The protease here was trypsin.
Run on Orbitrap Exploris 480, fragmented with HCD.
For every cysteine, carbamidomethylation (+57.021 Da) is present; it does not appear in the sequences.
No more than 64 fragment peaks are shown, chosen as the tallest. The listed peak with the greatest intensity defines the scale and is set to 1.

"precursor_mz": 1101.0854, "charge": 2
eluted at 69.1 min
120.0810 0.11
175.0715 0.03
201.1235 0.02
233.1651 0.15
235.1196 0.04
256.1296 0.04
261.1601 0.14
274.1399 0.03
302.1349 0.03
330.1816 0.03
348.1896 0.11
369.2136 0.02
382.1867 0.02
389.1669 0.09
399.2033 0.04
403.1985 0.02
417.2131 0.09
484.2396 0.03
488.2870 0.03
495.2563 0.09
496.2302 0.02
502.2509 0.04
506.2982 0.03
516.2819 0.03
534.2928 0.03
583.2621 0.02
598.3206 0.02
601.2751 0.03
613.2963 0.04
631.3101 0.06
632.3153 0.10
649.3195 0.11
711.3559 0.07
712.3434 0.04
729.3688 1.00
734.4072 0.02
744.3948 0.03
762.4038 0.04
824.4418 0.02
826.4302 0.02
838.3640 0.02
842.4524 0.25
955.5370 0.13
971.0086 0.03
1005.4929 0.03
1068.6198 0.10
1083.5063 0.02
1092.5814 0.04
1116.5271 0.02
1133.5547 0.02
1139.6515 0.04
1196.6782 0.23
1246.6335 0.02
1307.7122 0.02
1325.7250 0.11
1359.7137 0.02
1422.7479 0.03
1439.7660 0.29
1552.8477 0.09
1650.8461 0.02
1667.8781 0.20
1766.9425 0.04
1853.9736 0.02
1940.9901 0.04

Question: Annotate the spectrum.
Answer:
495.26 → y4
632.32 → y5
729.37 → y6
842.45 → y7
955.54 → y8
1068.62 → y9
1139.65 → y10
1196.68 → y11
1325.73 → y12
1439.77 → y13
1552.85 → y14
1667.88 → y15
1766.94 → y16
971.01 → y18++
261.16 → b2
348.19 → b3
534.29 → b5
649.32 → b6
762.40 → b7
1005.49 → b9
1133.55 → b11
1246.63 → b12
1359.71 → b13
1853.97 → b17
711.36 → y6-H2O
712.34 → y6-NH3
824.44 → y7-H2O
1307.71 → y12-H2O
1422.75 → y13-NH3
1650.85 → y15-NH3
330.18 → b3-H2O
417.21 → b4-H2O
516.28 → b5-H2O
631.31 → b6-H2O
744.39 → b7-H2O
1116.53 → b11-NH3
233.17 → a2
506.30 → a5
734.41 → a7
175.07 → internal SS
201.12 → internal LS
235.12 → internal PH
256.13 → internal SSV-H2O
274.14 → internal SSV
302.13 → internal SVD
382.19 → internal PHF
389.17 → internal SSVD
496.23 → internal PHFN
583.26 → internal PHFNS
120.08 → imm F

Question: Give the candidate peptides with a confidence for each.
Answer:
- FLSSVDINEGALLLPHFNSK - confident, 99%

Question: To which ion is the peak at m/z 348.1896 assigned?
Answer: The peak at m/z 348.1896 is b3: the first 3 residues (FLS), charge 1+.

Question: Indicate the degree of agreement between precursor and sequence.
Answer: We calculate m/z 1101.0837, so the error is +1.6 ppm.